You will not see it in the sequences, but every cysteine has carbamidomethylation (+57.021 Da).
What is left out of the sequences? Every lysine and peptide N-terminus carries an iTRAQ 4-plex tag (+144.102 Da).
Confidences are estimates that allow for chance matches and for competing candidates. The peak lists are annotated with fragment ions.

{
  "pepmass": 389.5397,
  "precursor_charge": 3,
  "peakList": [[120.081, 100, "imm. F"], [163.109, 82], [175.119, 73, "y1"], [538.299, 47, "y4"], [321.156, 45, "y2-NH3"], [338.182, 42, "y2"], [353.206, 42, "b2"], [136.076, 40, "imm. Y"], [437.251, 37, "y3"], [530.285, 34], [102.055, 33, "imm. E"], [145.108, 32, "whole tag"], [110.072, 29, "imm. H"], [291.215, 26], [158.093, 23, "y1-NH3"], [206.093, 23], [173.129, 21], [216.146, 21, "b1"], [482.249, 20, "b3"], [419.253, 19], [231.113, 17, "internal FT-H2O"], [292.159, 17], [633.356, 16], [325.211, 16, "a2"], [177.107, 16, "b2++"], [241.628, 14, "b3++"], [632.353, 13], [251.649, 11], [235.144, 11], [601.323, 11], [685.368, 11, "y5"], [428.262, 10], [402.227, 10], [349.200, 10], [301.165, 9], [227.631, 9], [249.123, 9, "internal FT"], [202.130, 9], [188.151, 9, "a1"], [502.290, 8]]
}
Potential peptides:
- AHEFTVYR - 0.99
Mods: only the fixed ones
Formula: C51[13C]3H79N14[15N]O14
Calculated mass: 1165.6002 Da
Precursor mass error: -2.5 ppm
Matched intensity: 66%
Cleavages seen: 7 of 7
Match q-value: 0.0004
Source protein: BOS complex subunit NCLN (Ncln, Q8VCM8)
Position in protein: 43-50
Organism: Mus musculus
Termini: one end was not made by the enzyme
Order not shown by the fragments: none

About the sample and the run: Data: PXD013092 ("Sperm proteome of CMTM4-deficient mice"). The sample is from Mus musculus. Conditions of this sample: material: sperm; itraq mix: Cmtm4 knockout and wild type. Cleaved with trypsin. Run on Q Exactive.